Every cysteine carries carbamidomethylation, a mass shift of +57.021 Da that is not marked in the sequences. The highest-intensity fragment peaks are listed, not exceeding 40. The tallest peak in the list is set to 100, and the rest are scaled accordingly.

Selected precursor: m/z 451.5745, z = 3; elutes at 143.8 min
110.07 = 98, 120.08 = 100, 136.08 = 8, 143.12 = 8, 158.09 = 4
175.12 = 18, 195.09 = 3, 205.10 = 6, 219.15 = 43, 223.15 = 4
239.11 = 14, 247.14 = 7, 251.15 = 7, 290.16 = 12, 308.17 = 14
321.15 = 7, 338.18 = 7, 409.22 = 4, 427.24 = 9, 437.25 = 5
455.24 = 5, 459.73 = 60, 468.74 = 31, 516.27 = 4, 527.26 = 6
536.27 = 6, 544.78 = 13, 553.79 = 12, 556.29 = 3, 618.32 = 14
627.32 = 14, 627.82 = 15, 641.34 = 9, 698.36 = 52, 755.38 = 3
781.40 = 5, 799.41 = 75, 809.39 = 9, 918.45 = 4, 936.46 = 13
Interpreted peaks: 175.12 [y1], 338.18 [y2], 437.25 [y3], 641.34 [y5], 698.36 [y6], 799.41 [y7], 936.46 [y8], 468.74 [y8 2+], 553.79 [y10 2+], 627.32 [y11 2+], 247.14 [b2], 158.09 [y1-NH3], 321.15 [y2-NH3], 781.40 [y7-H2O], 918.45 [y8-H2O], 459.73 [y8-H2O 2+], 516.27 [y9-H2O 2+], 544.78 [y10-H2O 2+], 618.32 [y11-H2O 2+], 219.15 [a2], 205.10 [internal-FG], 223.15 [internal-LH-CO], 239.11 [internal-HT], 251.15 [internal-LH], 308.17 [internal-GLH], 409.22 [internal-GLHT], 455.24 [internal-FGLH], 110.07 [imm. H], 120.08 [imm. F], 136.08 [imm. Y], 627.82 [y11 2+ 13C]
Candidates:
- VFGLHTGGFVYR (99%)
Formula: C65H93N17O15 | Calculated mass: 1351.7037 Da | Backbone bonds with an ion: 9 of 11 | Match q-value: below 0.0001 | Precursor neutral mass: 1351.702 Da | Order not fixed by the main ion series: G3-L4, G8-F9

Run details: The biological source of the sample is Sparus aurata. Sample conditions: material: skin mucus; treatment: repeated net-handling. The protease here was trypsin. The instrument was Q Exactive.